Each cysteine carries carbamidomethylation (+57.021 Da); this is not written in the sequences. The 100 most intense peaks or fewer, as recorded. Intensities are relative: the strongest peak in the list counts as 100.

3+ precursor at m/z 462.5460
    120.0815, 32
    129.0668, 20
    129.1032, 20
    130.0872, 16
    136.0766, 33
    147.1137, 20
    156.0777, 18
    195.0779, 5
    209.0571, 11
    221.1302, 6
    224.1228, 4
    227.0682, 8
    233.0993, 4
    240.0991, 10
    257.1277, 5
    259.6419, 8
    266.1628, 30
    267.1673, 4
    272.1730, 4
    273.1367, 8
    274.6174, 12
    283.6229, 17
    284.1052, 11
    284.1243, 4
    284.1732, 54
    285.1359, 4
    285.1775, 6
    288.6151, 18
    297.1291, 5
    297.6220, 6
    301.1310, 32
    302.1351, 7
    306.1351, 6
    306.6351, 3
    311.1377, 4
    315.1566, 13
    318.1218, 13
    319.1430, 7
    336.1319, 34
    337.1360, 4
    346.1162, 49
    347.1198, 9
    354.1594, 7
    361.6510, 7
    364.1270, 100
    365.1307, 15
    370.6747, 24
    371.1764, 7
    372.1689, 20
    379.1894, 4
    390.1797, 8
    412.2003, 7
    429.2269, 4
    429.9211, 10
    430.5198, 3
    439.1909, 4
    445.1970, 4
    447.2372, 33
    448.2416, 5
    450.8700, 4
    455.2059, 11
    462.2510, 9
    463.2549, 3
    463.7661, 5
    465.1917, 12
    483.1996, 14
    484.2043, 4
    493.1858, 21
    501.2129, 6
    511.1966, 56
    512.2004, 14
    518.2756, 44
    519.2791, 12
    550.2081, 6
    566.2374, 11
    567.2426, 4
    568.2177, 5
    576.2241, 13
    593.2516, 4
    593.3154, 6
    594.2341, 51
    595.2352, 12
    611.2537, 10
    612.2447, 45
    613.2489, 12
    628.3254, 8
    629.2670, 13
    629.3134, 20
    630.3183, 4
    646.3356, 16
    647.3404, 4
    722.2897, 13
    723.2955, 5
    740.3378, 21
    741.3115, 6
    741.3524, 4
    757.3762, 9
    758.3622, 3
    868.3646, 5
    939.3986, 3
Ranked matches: no confident match

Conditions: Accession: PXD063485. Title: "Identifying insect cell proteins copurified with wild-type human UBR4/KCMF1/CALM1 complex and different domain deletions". Sample species: Trichoplusia ni. Sample conditions: strain: High Five cells; material: purified recombinant human UBR4/KCMF1/CALM1 complex with copurified insect proteins; extract: HisTrap affinity and size-exclusion purification. Proteins were cut into peptides with trypsin. Acquisition: HCD on Orbitrap Exploris 480.